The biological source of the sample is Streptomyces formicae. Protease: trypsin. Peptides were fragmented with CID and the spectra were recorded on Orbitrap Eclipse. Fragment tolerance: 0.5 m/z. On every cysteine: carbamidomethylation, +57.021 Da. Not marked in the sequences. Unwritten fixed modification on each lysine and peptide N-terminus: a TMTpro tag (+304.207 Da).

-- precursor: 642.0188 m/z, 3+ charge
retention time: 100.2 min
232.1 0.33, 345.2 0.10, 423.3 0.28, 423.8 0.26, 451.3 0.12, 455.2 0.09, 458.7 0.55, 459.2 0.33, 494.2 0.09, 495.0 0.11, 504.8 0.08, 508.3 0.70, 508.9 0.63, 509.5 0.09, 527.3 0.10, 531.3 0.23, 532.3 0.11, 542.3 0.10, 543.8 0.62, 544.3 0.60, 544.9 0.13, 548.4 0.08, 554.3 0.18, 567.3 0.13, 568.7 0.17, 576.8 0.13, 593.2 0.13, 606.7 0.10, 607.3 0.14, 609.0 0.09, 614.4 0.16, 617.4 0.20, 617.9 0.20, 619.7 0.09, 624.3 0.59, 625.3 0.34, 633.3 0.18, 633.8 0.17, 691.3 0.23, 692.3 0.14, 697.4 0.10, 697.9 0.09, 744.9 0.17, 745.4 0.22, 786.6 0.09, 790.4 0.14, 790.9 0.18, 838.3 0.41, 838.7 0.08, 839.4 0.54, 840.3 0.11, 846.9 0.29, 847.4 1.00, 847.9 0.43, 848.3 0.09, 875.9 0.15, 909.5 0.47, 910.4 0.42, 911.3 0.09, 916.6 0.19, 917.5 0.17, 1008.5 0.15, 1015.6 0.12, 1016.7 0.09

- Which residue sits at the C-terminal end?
  Arginine, written R.

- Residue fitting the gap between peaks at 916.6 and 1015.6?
  The difference is 99.0, which corresponds to valine (V), residue mass 99.1.

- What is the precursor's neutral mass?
  Subtract 1.00728 from the m/z and multiply the result by 3: 1923.035 Da.

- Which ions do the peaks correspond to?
  232.1 y2 +GR | 345.2 y3 +L | 531.3 y4 +W | 691.3 y5 +C | 838.3 y6 +F | 909.5 y7 +A | 455.2 y7^2+ | 1008.5 y8 +V | 504.8 y8^2+ | 568.7 y10^2+ +GA | 916.6 b6 | 1015.6 b7 +V | 508.3 b7^2+ | 543.8 b8^2+ +A | 617.4 b9^2+ +F | 790.9 b11^2+ +CW | 847.4 b12^2+ +L | 875.9 b13^2+ +G | 697.4 y12^2+ or b10^2+ | 1016.7 b7 isotope

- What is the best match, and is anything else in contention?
  LLEQGAVAFCWLGR (99%)

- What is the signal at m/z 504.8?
  You are looking at y8^2+ at m/z 504.8, which corresponds to the last 8 residues (VAFCWLGR), charge 2+.

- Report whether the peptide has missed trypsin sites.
  Missed sites: 0.